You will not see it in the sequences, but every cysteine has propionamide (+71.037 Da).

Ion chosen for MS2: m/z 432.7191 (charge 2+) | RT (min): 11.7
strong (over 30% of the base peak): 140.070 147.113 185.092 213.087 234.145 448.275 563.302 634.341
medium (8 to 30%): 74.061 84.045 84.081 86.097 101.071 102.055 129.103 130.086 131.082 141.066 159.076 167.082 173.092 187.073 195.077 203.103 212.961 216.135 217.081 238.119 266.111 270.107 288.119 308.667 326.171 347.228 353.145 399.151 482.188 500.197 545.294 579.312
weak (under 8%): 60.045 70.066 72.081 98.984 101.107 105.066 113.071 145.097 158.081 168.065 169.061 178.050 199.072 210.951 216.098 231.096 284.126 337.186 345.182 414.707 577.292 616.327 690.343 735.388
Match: ETADTISK
How sure: 0.99
PTMs: none; Calculated monoisotopic mass: 863.4236 Da; Precursor error: +0.0 ppm; Intensity explained: 65%; Cleavages seen: 7 of 7; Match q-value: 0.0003; Protein match: Receptor expression-enhancing protein 5 (REEP5, Q29RM3); Location: 165-172; Species: Bos taurus; Observed mass: 863.424 Da
Matched peaks: 60.045: S immonium, 74.061: T immonium, 84.045: E-18 immonium, 84.081: K-17 immonium, 86.097: L/I immonium, 101.107: K immonium, 102.055: a1, 129.103: y1-18, 130.086: y1-17, 145.097: int(TA-28), 147.113: y1, 159.076: int(AD-28), 173.092: int(TA), 187.073: int(AD), 199.072: int(DT-18), 203.103: a2, 213.087: b2-18, 216.135: y2-18, 217.081: int(DT), 231.096: b2, 234.145: y2, 270.107: int(TAD-18), 284.126: b3-18, 288.119: int(TAD), 308.667: y6-18^2, 347.228: y3, 399.151: b4-18, 448.275: y4, 500.197: b5-18, 545.294: y5-18, 563.302: y5, 616.327: y6-18, 634.341: y6, 735.388: y7

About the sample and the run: The sample originates from Bos taurus. Experimental condition: strain: German Holstein; material: kidney cortex and medulla; medium: total mixed ration, 15% crude protein. The protease here was trypsin. Spectra from Q Exactive HF.